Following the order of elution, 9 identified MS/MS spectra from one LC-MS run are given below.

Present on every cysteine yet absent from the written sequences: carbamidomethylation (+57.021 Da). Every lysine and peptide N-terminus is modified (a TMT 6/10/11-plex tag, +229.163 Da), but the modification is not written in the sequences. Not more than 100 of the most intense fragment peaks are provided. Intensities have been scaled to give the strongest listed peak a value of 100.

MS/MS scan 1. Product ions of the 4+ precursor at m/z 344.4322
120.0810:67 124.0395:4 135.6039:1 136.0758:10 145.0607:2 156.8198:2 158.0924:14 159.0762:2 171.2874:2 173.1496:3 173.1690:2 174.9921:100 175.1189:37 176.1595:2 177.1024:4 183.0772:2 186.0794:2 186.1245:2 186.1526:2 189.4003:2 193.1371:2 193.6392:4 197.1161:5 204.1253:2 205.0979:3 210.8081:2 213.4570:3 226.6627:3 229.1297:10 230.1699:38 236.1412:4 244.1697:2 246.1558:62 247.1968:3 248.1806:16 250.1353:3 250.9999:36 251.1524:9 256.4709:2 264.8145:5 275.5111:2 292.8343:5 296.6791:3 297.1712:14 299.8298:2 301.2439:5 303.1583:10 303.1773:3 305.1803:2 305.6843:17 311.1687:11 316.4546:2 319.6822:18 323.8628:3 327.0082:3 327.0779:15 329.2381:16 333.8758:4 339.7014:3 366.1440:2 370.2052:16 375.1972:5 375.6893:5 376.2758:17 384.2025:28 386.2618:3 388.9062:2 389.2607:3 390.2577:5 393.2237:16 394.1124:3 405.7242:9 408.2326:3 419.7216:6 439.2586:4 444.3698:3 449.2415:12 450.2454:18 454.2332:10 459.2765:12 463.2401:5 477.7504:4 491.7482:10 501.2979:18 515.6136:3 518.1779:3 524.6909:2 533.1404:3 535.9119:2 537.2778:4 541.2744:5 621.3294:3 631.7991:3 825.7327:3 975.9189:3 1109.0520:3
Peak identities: immonium F 120.08, internal-SG 145.06, y1-NH3 158.09, internal-AS 159.08, y1 175.12, internal-GF-CO 177.10, y3++ 197.12, internal-GF 205.10, b3+++ 213.46, y2-NH3 229.13, cleaved tag 230.17, y2 246.16, b2++ 251.15, b4+++ 256.47, b3-NH3++ 311.17, b3++ 319.68, b4-H2O++ 375.20, b4-NH3++ 375.69, b4++ 384.20, y3 393.22, b5++ 419.72, y4 450.25, b6-H2O++ 454.23, b6++ 463.24, b7++ 491.75, b2 501.30, y5 537.28, b3-NH3 621.33
Sequence: DRHEASGFAR
Estimated probability: 99%
Other possibilities: nothing close
Error: -0.4 ppm | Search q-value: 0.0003 | Protein: Splicing factor 45 (RBM17, Q96I25) | Order not shown by the fragments: D1-R2

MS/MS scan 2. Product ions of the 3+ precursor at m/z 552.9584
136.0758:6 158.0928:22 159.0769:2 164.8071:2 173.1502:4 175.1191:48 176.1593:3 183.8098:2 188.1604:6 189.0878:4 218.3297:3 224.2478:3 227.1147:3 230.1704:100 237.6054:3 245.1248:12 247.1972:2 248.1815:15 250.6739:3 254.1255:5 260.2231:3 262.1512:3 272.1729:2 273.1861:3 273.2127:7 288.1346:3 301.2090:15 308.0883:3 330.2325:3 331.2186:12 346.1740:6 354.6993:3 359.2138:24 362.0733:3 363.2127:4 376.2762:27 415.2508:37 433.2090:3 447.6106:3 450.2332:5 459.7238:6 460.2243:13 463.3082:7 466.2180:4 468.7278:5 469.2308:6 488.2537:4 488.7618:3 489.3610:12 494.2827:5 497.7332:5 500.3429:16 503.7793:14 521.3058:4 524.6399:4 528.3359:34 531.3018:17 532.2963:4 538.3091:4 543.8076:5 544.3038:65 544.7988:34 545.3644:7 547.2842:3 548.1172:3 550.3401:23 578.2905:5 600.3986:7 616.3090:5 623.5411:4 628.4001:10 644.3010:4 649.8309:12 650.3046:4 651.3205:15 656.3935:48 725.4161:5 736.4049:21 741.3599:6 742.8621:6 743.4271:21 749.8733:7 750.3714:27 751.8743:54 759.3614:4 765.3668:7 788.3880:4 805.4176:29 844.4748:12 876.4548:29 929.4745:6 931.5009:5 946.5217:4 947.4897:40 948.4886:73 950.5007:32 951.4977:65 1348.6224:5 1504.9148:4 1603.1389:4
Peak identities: immonium Y 136.08, cleaved tag 230.17, a1 331.22, b1 359.21, y1 376.28, y2 463.31, a2 494.28, y8++ 503.78, parent-NH3+++ 547.28, y3 550.34, y10++ 649.83, b3 651.32, y5 736.40, b5 765.37
Sequence: EYEGGRGESSK
Estimated probability: 90%
Other possibilities: nothing close
Error: +0.8 ppm | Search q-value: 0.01 | Protein: FACT complex subunit SSRP1 (SSRP1, Q08945) | Order not shown by the fragments: Y2-E3, G7-E8
Another precursor seems to contribute: ANLQSTSR/2 at m/z 553.31, with y1 175.12, y2 262.15, b2 415.25, y4 450.23, b3 528.34, y5 578.29, b4 656.39, b5 743.43, y7 805.42, b6 844.47, b7 931.50

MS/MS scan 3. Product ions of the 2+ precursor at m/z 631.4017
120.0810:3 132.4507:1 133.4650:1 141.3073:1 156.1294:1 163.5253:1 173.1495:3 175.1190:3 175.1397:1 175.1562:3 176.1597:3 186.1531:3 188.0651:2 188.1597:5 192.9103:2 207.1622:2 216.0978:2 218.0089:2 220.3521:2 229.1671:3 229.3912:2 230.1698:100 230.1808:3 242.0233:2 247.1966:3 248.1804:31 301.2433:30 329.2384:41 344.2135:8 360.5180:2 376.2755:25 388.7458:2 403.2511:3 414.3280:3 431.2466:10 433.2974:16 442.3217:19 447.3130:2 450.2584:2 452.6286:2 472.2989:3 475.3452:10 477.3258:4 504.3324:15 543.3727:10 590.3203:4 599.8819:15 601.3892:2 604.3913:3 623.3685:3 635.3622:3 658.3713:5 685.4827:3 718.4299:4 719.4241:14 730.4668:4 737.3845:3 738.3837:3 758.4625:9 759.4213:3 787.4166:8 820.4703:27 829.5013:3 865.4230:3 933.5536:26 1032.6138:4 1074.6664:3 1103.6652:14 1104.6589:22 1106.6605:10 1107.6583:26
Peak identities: cleaved tag 230.17, a1 301.24, b1 329.24, y1 376.28, a2 414.33, y2 433.30, b2 442.32, y3 504.33, b3 543.37, y5 719.42, a5 730.47, b5 758.46, y6 820.47, b6 829.50, y7 933.55
Sequence: VITSQAGK
Estimated probability: 90%
Other possibilities: nothing close
Error: +6.4 ppm | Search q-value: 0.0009 | Protein: Myocyte-specific enhancer factor 2D (MEF2D, Q14814) | Order not shown by the fragments: S4-Q5

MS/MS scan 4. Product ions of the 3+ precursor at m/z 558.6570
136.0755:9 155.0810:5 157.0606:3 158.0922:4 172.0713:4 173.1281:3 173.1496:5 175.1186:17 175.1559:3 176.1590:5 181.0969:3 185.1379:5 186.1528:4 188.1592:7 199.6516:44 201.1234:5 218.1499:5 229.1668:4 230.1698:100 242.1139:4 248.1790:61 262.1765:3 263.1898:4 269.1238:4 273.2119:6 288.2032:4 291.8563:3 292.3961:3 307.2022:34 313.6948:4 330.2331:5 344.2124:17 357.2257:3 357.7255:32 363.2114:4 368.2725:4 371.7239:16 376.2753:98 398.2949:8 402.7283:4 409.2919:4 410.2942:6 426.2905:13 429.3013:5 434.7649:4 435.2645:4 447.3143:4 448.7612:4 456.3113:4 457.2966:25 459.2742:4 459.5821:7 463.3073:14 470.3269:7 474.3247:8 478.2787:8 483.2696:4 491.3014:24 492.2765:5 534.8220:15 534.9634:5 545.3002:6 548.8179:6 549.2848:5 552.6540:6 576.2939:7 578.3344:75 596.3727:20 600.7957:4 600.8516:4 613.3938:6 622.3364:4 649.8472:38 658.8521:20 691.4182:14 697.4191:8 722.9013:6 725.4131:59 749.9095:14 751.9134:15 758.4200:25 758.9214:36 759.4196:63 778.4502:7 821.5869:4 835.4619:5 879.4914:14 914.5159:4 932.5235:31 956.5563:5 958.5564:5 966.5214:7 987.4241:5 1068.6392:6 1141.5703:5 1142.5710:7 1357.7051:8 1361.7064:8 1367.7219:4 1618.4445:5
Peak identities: internal-PG 155.08, internal-SI-CO 173.13, internal-SI 201.12, cleaved tag 230.17, internal-PGS 242.11, b3++ 307.20, b1 344.21, b4-NH3++ 363.21, b4++ 371.72, y1 376.28, a2 429.30, b6++ 448.76, b2 457.30, b7-H2O++ 483.27, y2 491.30, b7++ 492.28, b8++ 548.82, parent-H2O+++ 552.65, y3 578.33, b3-NH3 596.37, b3 613.39, b10++ 649.85, y4 691.42, b4-NH3 725.41, y5 778.45, b6-NH3 879.49, y7-H2O 914.52, y7 932.52, b7-NH3 966.52
Sequence: NLREPGSISDK
Estimated probability: 99%
Other possibilities: nothing close
Error: -1.3 ppm | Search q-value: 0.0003 | Protein: Hephaestin (HEPH, Q9BQS7) | Order not shown by the fragments: P5-G6

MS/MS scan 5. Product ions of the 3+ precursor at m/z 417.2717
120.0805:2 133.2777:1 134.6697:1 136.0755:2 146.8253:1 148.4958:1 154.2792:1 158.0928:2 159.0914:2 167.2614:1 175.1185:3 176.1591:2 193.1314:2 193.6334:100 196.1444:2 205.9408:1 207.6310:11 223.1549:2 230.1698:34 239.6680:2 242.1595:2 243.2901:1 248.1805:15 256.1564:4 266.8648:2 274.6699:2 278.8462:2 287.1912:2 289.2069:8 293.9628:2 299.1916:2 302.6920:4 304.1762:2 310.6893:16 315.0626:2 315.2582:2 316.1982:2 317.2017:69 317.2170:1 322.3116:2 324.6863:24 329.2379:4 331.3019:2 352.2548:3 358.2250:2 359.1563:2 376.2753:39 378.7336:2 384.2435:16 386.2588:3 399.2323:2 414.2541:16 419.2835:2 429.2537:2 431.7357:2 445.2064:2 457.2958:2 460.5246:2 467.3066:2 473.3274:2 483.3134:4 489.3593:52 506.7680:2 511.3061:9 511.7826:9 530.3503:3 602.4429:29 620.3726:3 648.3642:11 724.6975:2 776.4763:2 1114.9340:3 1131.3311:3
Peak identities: cleaved tag 230.17, a1 289.21, b1 317.20, b4++ 324.69, y1 376.28, a2 386.26, b2 414.25, y6++ 467.31, a3 483.31, y2 489.36, b3 511.31, y3 602.44, a4 620.37, b4 648.36
Sequence: SPPHLIK
Estimated probability: 99%
Other possibilities: nothing close
Error: -2.2 ppm | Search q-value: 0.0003 | Order not shown by the fragments: none

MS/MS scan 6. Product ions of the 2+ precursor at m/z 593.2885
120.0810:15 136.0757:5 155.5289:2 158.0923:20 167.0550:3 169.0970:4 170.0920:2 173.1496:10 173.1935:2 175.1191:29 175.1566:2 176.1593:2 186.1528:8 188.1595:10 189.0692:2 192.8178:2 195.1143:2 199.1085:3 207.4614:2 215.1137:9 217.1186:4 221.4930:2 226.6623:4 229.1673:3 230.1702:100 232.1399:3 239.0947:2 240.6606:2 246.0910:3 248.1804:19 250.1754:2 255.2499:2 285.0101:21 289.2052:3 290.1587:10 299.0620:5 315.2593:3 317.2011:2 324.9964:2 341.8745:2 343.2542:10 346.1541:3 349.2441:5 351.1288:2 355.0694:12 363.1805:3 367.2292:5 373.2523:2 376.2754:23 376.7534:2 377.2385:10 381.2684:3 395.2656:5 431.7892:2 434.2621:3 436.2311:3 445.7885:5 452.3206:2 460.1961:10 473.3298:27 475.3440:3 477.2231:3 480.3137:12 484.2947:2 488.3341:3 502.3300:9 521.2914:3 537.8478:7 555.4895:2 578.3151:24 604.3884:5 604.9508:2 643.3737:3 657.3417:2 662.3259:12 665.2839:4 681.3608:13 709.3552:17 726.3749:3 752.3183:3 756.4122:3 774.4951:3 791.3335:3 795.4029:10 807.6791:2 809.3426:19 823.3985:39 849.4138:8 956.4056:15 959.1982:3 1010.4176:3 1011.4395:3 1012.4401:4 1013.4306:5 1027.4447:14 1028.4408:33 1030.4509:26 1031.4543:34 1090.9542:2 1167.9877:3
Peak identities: immonium F 120.08, y1-NH3 158.09, y1 175.12, y2-NH3 215.11, cleaved tag 230.17, y2 232.14, y3-NH3 346.15, a1 349.24, y3 363.18, b1 377.24, b2 434.26, y4-NH3 460.20, y4 477.22, b3 521.29, b4 578.32, y6 665.28, a5 681.36, b5 709.36, y7 752.32, y8-H2O 791.33, a6 795.40, y8 809.34, b6 823.40
Sequence: FGSGMNMGR
Estimated probability: 99%
Other possibilities: nothing close
Error: -0.8 ppm | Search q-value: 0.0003 | Protein: Heterogeneous nuclear ribonucleoprotein M (HNRNPM, P52272) | Order not shown by the fragments: none

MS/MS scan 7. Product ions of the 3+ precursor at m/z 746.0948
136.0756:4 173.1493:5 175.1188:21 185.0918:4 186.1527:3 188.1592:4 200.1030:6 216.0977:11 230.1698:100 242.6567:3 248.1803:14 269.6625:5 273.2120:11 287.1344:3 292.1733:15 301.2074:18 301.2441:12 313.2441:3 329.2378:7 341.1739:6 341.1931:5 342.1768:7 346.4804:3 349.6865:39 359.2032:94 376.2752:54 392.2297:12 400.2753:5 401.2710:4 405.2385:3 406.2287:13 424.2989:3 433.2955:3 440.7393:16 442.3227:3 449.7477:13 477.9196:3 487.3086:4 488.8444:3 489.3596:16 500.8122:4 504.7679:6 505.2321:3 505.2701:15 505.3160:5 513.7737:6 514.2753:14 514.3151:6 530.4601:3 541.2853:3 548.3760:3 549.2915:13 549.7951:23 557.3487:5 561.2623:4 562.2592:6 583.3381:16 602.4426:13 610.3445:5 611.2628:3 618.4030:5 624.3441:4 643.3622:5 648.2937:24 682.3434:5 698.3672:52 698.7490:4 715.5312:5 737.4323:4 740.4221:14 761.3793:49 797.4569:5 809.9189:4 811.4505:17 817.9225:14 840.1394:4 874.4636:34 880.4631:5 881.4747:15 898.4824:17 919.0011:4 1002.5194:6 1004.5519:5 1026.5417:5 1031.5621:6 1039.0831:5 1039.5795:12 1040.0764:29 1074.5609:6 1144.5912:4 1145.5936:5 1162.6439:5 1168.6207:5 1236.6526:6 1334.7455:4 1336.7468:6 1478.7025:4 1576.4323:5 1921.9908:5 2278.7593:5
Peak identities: cleaved tag 230.17, a1 273.21, b1 301.21, y1 376.28, b2 400.28, y2 489.36, b5++ 500.81, b3 514.32, y3 602.44, b7++ 624.34, b4 643.36, y4 715.53, parent-NH3+++ 740.42, b9++ 761.38, y9++ 797.46, b10++ 817.92, b11++ 874.46, y11++ 919.00, y8 1236.65
Sequence: AVNEKSCNCLLLK
Estimated probability: 99%
Other possibilities: nothing close
Error: -2.8 ppm | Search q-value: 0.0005 | Protein: Alpha-enolase (ENO1, P06733) | Order not shown by the fragments: S6-C7, N8-C9

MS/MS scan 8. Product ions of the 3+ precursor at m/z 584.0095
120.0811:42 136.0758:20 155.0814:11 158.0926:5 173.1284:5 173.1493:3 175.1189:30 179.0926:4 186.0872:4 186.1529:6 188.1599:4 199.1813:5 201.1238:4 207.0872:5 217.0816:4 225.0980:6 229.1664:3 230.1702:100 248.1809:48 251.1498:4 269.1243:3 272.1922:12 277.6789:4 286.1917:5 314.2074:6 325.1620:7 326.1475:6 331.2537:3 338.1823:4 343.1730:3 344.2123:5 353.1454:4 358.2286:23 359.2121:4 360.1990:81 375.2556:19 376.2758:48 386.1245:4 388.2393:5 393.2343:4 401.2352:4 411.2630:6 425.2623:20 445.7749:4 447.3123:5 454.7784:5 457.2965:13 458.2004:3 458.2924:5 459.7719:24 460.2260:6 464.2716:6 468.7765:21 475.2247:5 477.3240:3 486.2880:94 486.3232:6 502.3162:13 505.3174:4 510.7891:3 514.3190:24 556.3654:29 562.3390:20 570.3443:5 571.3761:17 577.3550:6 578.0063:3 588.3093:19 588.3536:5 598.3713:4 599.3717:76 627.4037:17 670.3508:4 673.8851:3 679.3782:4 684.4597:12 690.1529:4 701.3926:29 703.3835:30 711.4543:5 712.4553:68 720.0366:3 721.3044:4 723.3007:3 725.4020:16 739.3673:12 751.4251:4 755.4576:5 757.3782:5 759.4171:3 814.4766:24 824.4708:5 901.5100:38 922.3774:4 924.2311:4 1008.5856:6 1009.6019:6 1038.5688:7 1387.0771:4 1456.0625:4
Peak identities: y1-NH3 158.09, internal-SI-CO 173.13, y1 175.12, internal-GQ 186.09, internal-SI 201.12, internal-HS-H2O 207.09, internal-HS 225.10, cleaved tag 230.17, internal-LH 251.15, internal-SII 314.21, internal-LHS 338.18, y3-NH3 343.17, b1 358.23, y3 360.20, b5++ 425.26, y4-NH3 458.20, a2 458.29, b6-H2O++ 459.77, b6++ 468.78, y4 475.22, b2 486.29, a3 571.38, parent-H2O+++ 578.01, y5 588.31, b3 599.37, a4 684.46, y6 701.39, b4 712.46, y7 814.48, y8 901.51, y9 1038.57
Sequence: QQILHSIIIDGQR
Estimated probability: 99%
Other possibilities: nothing close
Error: -1.9 ppm | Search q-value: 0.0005 | Protein: Nesprin-1 (SYNE1, Q8NF91) | Order not shown by the fragments: G11-Q12

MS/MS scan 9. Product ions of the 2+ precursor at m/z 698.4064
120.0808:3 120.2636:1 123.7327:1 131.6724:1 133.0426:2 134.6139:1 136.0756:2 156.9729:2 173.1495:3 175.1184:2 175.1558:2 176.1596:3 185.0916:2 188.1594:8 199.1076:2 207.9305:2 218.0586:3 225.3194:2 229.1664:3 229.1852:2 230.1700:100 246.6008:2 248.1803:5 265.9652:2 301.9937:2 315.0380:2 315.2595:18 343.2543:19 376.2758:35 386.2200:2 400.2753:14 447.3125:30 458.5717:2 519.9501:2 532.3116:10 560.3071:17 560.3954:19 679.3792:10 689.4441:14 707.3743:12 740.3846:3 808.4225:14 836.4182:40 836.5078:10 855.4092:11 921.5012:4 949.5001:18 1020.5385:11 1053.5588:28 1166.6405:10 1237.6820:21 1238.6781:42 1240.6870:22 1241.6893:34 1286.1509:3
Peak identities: immonium F 120.08, immonium C(cam) 133.04, internal-GC 218.06, cleaved tag 230.17, a1 315.26, b1 343.25, y1 376.28, b2 400.28, y2 447.31, a3 532.31, b3 560.31, y3 560.40, a4 679.38, y4 689.44, b4 707.37, a5 808.42, b5 836.42, y5 836.51, a6 921.50, b6 949.50, b7 1020.54, y7 1053.56
Sequence: LGCFEIAK
Estimated probability: 99%
Other possibilities: nothing close
Error: -1.1 ppm | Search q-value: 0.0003 | Protein: Protein O-GlcNAcase (OGA, O60502) | Order not shown by the fragments: none

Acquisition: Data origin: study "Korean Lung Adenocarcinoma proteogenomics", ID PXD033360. Origin (species): Homo sapiens. Sample conditions: material: lung tissue; clinical group: never-smoker lung adenocarcinoma without EGFR or ALK alteration; extract: tryptic peptides, high-pH reversed-phase fraction, global proteome; fraction: 12. Digested with trypsin. Fragmentation was carried out by HCD, with Q Exactive as the instrument.